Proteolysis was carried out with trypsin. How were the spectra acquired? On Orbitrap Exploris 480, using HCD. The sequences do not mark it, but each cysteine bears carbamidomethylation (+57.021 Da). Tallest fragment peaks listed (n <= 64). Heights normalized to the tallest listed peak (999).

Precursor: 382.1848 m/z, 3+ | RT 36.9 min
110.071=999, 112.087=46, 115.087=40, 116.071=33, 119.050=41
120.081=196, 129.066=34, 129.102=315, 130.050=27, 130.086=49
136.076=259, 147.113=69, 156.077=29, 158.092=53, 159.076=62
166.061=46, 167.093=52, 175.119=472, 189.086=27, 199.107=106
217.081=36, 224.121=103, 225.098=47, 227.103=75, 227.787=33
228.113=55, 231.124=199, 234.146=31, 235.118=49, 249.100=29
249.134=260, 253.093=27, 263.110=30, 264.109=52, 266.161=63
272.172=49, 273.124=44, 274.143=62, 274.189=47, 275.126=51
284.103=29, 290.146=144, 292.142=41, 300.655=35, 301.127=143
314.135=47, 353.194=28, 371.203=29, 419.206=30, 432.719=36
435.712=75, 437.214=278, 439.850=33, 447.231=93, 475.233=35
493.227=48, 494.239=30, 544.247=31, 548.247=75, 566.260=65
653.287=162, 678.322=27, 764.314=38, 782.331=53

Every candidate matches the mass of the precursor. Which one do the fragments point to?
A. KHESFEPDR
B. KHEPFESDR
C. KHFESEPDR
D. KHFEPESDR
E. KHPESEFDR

Pick E, KHPESEFDR. Ion matches (b and y): 3 for A, 4 for B, 3 for C, 3 for D and 7 for E.

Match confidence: 99%
Ions assigned: 175.119 is y1 +R | 290.146 is y2 +D | 437.214 is y3 +F | 566.260 is y4 +E | 653.287 is y5 +S | 782.331 is y6 +E | 266.161 is b2 +KH | 158.092 is y1-NH3 | 419.206 is y3-H2O | 548.247 is y4-H2O | 764.314 is y6-H2O | 249.134 is b2-NH3 | 475.233 is b4-NH3 | 189.086 is internal ES-CO | 199.107 is internal PE-CO | 217.081 is internal ES | 227.103 is internal PE | 235.118 is internal HP | 314.135 is internal PES | 110.071 is Imm-H | 112.087 is Imm-R-NH3 | 120.081 is Imm-F